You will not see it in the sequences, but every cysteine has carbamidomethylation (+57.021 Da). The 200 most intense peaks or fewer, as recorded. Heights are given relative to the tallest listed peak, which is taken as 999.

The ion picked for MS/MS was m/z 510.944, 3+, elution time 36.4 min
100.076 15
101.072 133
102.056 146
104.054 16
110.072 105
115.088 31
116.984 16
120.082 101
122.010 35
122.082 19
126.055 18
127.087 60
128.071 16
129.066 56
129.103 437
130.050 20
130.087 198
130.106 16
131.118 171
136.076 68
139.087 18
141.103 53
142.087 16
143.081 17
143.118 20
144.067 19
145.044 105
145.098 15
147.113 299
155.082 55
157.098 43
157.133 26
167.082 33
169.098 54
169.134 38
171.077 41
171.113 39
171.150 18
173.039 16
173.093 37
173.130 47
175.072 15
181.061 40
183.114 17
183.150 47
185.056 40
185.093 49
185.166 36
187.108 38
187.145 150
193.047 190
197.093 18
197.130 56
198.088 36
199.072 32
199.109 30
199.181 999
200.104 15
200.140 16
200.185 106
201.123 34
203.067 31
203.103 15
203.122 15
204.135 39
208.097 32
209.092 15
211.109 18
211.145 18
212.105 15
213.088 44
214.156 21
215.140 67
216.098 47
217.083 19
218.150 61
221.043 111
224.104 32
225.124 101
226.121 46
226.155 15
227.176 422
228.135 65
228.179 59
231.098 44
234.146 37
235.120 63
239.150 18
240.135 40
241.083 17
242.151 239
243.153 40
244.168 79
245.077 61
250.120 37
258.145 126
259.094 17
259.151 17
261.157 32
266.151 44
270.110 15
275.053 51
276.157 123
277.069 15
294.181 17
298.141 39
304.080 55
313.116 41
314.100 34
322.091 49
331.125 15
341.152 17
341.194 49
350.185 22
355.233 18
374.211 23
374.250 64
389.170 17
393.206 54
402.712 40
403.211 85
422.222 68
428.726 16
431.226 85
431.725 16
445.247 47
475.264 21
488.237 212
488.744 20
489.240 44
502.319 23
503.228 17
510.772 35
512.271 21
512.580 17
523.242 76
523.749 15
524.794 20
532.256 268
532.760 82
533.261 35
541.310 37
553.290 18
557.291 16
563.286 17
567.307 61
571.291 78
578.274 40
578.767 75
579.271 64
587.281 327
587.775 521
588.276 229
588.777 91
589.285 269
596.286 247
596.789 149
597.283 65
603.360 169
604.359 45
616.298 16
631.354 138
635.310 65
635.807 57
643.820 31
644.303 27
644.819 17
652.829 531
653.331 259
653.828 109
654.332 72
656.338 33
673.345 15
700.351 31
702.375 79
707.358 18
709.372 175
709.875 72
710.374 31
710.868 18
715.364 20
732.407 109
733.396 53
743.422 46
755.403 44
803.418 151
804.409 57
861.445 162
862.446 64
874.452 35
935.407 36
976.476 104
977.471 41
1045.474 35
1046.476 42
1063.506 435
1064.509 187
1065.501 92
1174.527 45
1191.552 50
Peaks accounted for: imm. Q = 101.072, imm. E = 102.056, y1-H2O = 129.103, y1-NH3 = 130.087, y1-H2O iso1 = 130.106, y1 = 147.113, SD-CO internal = 175.072, SD-H2O internal = 185.056, QS-H2O internal = 198.088, a2 = 199.181, y2-H2O = 200.140, a2 iso1 = 200.185, y2-NH3 = 201.123, SD internal = 203.067, ET-CO internal = 203.103, ET-H2O internal = 213.088, IQ-CO internal = 214.156, QS internal = 216.098, DE-CO internal = 217.083, y2 = 218.150, b2 = 227.176, b2 iso1 = 228.179, ET internal = 231.098, EE-H2O internal = 241.083, IQ internal = 242.151, IQ internal iso1 = 243.153, DE internal = 245.077, EE internal = 259.094, QSD-H2O internal = 313.116, QSD internal = 331.125, LIQ internal = 355.233, y3 = 374.250, y7-H2O^2+ = 422.222, y7^2+ = 431.226, y7^2+ iso1 = 431.725, y9^2+ = 532.256, y9^2+ iso1 = 532.760, y9^2+ iso2 = 533.261, y10-H2O^2+ = 587.281, y10-NH3^2+ = 587.775, y10-NH3^2+ iso1 = 588.276, y10-NH3^2+ iso2 = 588.777, y10^2+ = 596.286, y10^2+ iso1 = 596.789, y5 = 603.360, y5 iso1 = 604.359, y11-H2O^2+ = 643.820, y11^2+ = 652.829, y11^2+ iso1 = 653.331, y11^2+ iso2 = 653.828, y11^2+ iso3 = 654.332, y12^2+ = 709.372, y12^2+ iso1 = 709.875, y12^2+ iso2 = 710.374, y6 = 732.407, y7 = 861.445, y7 iso1 = 862.446, y8 = 976.476, y8 iso1 = 977.471, y9-NH3 = 1046.476, y9 = 1063.506, y9 iso1 = 1064.509
Assignment: ILIQSDEETQRAK
Certainty: 0.99
PTMs: none | Chemical formula: C64H111N19O24 | Intensity explained: 57% | Species: Homo sapiens | Residues the ladder does not order: T9-Q10

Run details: The sample was prepared from Homo sapiens. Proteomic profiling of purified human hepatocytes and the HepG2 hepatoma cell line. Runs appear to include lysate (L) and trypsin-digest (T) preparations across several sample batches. Sample details: method: Q Exactive, LC-MS/MS. The proteins were cleaved with trypsin. Fragmentation used: HCD.